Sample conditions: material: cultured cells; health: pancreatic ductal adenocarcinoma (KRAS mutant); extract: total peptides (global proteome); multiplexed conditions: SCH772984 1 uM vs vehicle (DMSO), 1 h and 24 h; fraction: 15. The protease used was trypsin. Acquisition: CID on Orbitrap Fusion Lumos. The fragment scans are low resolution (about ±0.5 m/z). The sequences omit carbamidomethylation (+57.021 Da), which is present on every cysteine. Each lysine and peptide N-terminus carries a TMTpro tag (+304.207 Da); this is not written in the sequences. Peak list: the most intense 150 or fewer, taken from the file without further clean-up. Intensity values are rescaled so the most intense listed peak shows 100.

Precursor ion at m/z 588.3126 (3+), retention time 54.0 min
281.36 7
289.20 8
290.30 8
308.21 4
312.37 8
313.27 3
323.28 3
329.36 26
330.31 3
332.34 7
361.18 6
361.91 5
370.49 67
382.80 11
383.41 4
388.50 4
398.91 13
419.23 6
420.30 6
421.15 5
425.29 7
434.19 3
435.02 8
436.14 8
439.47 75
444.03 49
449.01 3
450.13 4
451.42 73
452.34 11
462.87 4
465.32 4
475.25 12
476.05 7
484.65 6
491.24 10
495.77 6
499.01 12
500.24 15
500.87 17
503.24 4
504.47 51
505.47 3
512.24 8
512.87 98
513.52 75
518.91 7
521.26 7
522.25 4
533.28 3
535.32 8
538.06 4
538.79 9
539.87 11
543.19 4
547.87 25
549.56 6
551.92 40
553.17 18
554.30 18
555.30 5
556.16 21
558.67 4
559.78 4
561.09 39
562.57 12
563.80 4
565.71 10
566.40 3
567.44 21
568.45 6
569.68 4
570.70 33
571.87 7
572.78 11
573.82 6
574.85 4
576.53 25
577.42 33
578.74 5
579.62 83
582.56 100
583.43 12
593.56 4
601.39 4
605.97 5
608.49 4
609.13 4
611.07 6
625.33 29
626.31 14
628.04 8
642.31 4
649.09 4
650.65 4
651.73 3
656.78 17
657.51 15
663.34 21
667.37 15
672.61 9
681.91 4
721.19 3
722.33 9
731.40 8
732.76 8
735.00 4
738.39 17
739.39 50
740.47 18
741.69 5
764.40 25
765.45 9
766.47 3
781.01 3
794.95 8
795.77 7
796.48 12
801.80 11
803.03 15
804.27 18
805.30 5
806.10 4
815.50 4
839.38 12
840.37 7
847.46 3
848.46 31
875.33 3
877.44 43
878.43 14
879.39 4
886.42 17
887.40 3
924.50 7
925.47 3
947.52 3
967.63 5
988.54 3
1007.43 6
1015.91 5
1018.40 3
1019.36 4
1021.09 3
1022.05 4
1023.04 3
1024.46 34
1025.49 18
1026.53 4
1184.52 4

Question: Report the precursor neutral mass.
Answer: In daltons, 1761.916, from (m/z − 1.00728) × 3.

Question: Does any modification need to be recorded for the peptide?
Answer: No modifications to list.

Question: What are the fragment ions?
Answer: y1 = 451.42 | y2 = 579.62 | y3 = 739.39 | y3++ = 370.49 | y4 = 886.42 | y4++ = 444.03 | y5++ = 500.24 | b1 = 419.23 | b4 = 764.40 | b4++ = 382.80 | b5 = 877.44 | b5++ = 439.47 | b6 = 1024.46 | b6++ = 512.87 | b8++ = 656.78 | y3-NH3 = 722.33 | y2++ or b2++ = 290.30 | prec-H2O+++ = 582.56 | y1 13C = 452.34 | y3 13C = 740.47 | b4 13C = 765.45 | b5 13C = 878.43 | y4 13C = 887.40 | b6 13C = 1025.49

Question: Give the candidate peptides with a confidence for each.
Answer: NCGQLFCQK
Chance of being right: 0.99

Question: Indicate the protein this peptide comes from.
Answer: WD repeat and FYVE domain-containing protein 3 (WDFY3, Q8IZQ1), residues 3478 to 3486.